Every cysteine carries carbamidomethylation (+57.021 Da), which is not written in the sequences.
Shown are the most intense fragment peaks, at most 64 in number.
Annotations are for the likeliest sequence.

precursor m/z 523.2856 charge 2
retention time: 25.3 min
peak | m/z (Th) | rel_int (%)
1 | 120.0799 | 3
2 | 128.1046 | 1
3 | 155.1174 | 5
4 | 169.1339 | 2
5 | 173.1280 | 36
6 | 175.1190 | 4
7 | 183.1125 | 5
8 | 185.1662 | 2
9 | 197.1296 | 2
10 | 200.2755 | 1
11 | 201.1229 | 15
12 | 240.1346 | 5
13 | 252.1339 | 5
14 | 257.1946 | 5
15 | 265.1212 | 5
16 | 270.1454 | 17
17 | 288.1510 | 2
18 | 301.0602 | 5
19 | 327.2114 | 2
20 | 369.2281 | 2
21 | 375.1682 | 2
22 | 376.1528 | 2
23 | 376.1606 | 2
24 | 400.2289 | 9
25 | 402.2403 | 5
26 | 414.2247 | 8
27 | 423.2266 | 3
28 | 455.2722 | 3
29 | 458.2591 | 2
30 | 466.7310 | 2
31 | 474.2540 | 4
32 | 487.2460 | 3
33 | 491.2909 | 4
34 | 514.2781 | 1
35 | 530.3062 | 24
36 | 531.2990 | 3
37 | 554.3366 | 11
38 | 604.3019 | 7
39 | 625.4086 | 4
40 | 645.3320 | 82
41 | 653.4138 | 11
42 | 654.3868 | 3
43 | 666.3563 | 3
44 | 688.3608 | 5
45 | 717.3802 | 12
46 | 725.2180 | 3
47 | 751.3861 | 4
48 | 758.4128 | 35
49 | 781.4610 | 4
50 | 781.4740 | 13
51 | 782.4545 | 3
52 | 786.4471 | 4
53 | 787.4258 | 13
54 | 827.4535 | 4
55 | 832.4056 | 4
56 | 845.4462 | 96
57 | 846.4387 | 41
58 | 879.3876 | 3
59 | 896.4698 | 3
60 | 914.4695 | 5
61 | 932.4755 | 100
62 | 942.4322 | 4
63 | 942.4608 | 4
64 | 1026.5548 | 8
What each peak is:
175.1190,y1+ +R
402.2403,y3+ +NI
530.3062,y4+ +Q
645.3320,y5+ +D
758.4128,y6+ +L
845.4462,y7+ +S
423.2266,y7++
932.4755,y8+ +S
201.1229,b2+ +LS
288.1510,b3+ +S
414.2247,y7-H2O++
914.4695,y8-H2O+
183.1125,b2-H2O+
270.1454,b3-H2O+
173.1280,a2+
514.2781,parent-H2O++
Proposed peptide: LSSLDQNIR (prob. 0.99)
Bond coverage: 7 of 8
Species: Drosophila melanogaster

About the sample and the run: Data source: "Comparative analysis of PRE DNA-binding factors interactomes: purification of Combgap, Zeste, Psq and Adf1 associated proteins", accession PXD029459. The sample under study is from Drosophila melanogaster. Recorded for this sample: strain: S2 cells; material: nuclear extract; extract: immunoprecipitation eluate. Proteins were cut into peptides with trypsin. Data acquired on Orbitrap Fusion Lumos.